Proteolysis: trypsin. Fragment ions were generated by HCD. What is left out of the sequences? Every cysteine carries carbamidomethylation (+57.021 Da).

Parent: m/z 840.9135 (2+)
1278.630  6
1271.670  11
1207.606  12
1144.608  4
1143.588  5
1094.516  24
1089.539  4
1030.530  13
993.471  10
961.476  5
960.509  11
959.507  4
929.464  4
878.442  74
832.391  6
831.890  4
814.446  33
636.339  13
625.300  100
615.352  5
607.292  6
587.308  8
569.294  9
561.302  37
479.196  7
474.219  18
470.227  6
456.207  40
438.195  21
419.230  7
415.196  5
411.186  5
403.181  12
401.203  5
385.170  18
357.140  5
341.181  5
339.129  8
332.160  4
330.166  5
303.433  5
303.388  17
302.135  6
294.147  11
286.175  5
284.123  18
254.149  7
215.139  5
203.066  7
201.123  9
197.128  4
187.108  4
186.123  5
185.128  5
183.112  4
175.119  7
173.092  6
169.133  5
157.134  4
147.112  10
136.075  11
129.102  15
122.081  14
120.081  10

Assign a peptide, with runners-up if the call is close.
DSVTAITDPGVPAYM(ox)K
Certainty: very strong
Runners-up: none close

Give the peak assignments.
- 129.102: y1-H2O
- 136.075: immonium Y
- 147.112: y1
- 157.134: internal AI-CO
- 169.133: internal VP-CO
- 173.092: internal TA
- 183.112: internal VT-H2O
- 185.128: internal AI
- 187.108: internal SV
- 197.128: internal VP
- 201.123: internal VT
- 203.066: b2
- 215.139: internal IT
- 254.149: internal PGV
- 284.123: b3-H2O
- 286.175: internal TAI
- 294.147: y2
- 302.135: b3
- 330.166: internal ITD
- 332.160: internal PAY
- 385.170: b4-H2O
- 401.203: internal AITD
- 403.181: b4
- 456.207: b5-H2O
- 474.219: b5
- 479.196: internal PAYM(ox)
- 561.302: y5-CH4SO
- 569.294: b6-H2O
- 587.308: b6
- 625.300: y5
- 814.446: y8-CH4SO
- 832.391: prec-NH3(2+)
- 878.442: y8
- 993.471: y9
- 1094.516: y10
- 1207.606: y11
- 1278.630: y12